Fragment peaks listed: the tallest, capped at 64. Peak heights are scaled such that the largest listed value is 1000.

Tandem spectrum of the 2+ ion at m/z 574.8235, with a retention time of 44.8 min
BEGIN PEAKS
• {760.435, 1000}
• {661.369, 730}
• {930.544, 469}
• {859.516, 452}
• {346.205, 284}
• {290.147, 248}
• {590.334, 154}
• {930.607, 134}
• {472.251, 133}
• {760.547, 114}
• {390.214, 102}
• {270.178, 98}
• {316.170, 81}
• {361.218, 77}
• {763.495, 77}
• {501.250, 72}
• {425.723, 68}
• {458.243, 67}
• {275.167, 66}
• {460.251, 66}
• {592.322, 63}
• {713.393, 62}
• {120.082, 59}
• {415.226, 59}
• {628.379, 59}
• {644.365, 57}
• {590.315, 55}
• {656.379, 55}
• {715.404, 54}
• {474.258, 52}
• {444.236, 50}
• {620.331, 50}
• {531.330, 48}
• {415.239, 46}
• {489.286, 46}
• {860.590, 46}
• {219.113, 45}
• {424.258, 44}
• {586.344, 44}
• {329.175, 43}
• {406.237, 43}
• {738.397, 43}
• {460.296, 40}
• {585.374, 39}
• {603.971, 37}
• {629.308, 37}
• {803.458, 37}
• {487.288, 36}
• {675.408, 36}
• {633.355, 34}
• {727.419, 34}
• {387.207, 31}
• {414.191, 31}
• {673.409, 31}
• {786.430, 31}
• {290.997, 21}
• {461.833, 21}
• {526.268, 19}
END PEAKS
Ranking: {"AFAVVAMIAQK": "confident, 99%"}
Share of listed intensity explained: 62%; From protein: Acetyl-CoA acetyltransferase (CCNA_00938, A0A0H3C4Z7); Location: 321-331
Peak assignments:
  120.082 imm(F)
  219.113 b2
  270.178 int(AVV)
  275.167 y2
  290.147 b3
  316.170 int(AMI)
  346.205 y3
  387.207 int(AMIA)
  415.239 int(VAMI)
  590.334 y5
  661.369 y6
  760.435 y7
  803.458 b8
  859.516 y8
  930.544 y9

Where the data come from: Sample from Caulobacter vibrioides NA1000. Conditions of this sample: strain: NA1000; medium: PYE. enzyme=trypsin. Instrument = timsTOF Pro.